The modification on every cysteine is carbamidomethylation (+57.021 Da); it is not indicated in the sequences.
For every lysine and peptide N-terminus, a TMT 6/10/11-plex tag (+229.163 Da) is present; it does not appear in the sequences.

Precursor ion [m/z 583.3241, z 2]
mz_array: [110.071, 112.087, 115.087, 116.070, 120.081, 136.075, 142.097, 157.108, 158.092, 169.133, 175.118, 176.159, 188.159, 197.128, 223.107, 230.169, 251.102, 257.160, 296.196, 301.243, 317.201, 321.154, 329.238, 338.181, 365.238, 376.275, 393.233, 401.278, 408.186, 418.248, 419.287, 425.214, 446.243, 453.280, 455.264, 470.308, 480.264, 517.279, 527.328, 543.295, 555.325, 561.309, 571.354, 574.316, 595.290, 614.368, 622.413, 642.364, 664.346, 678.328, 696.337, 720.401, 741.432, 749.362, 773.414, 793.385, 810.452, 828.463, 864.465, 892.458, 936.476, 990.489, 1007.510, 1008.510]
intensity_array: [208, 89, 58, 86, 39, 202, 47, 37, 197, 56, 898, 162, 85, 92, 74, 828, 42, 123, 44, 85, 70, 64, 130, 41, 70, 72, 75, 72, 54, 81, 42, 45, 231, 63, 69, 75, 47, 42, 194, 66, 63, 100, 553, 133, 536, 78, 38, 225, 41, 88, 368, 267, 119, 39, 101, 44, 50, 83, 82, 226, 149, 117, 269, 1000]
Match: SEPVVSYR
Match confidence: very likely, 95%
Modifications: only the fixed ones
Formula: C49[13C]4H85N12[15N]O16
Monoisotopic mass: 1164.6342 Da
Precursor error: -0.5 ppm
Cleavages seen: 7 of 7
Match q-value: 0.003
Observed mass: 1164.634 Da
Stretches of unproven order: none
Fragment matches: 175.12 = y1; 230.17 = intact tag; 720.40 = y6; 446.24 = b2; 642.36 = b4; 136.08 = imm Y; 158.09 = y1-NH3; 574.32 = parent-H2O(2+); 741.43 = b5; 112.09 = imm R-NH3; 828.46 = b6; 418.25 = a2; 614.37 = a4; 317.20 = b1; 543.30 = b3; 321.15 = y2-NH3; 408.19 = y3-NH3; 810.45 = b6-H2O; 425.21 = y3; 296.20 = int PVV; 338.18 = y2; 157.11 = y1-H2O

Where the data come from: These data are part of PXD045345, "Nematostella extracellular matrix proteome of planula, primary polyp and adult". This one is from Nematostella vectensis. Sample details: material: decellularized mesoglea (extracellular matrix). The peptides result from digestion with trypsin. Acquired on Q Exactive.